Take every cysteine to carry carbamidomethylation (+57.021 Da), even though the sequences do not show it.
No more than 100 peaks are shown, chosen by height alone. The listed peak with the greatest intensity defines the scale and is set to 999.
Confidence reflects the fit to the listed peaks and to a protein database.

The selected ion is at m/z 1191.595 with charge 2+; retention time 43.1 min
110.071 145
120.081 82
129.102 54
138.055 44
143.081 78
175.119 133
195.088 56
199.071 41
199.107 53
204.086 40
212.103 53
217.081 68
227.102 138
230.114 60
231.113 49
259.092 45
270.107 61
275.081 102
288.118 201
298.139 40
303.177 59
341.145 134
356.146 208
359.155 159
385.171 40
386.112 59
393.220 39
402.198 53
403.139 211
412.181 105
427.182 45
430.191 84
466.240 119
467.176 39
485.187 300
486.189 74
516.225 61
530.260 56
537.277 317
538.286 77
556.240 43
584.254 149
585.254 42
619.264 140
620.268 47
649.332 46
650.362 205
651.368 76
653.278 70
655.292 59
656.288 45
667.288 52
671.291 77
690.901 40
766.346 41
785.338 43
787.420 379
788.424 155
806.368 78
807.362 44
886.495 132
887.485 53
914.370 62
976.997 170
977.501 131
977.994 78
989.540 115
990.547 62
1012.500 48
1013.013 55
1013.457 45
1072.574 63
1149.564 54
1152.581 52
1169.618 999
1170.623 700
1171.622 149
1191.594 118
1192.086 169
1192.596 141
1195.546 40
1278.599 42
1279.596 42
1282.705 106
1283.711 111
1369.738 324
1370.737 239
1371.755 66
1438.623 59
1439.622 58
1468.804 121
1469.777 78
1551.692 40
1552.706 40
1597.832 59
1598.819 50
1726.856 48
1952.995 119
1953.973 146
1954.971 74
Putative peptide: AASEAPEEEVSLPWVHLAYQR
Probability correct: 99%
PTMs: none
Calculated monoisotopic mass: 2381.1652 Da
Share of listed intensity explained: 73%
Cleavages seen: 17 of 20
Protein match: E3 ubiquitin-protein ligase RNF213 (RNF213, Q63HN8)
Taxon: Homo sapiens
Order not fixed by the main ion series: P6-E8
Assignments:
110.071  H immonium
143.081  b2+
175.119  y1+
199.071  int. SE-H2O
199.107  int. PE-CO
212.103  b3-H2O+
217.081  int. SE
227.102  int. PE
230.114  b3+
259.092  int. EE
270.107  int. ASE-H2O
288.118  int. ASE
298.139  int. EAP
303.177  y2+
341.145  b4-H2O+
356.146  int. PEE
359.155  b4+
385.171  int. SEAP
402.198  a5+
412.181  b5-H2O+
427.182  int. EAPE
430.191  b5+
466.240  y3+
485.187  int. PEEE
486.189  int. PEEE isotope
537.277  y4+
584.254  int. PEEEV
585.254  int. PEEEV isotope
650.362  y5+
651.368  y5+ isotope
671.291  int. PEEEVS
785.338  b8+
787.420  y6+
788.424  y6+ isotope
886.495  y7+
914.370  b9+
976.997  y16++
977.501  y16++ isotope
1072.574  y8+
1169.618  y9+
1170.623  y9+ isotope
1171.622  y9+ 2nd isotope
1191.594  precursor++
1192.086  precursor++ isotope
1192.596  precursor++ 2nd isotope
1195.546  b12-H2O+
1282.705  y10+
1283.711  y10+ isotope
1369.738  y11+
1370.737  y11+ isotope
1468.804  y12+
1597.832  y13+
1952.995  y16+

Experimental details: This one is from Homo sapiens. Tandem mass spectra were obtained by HCD.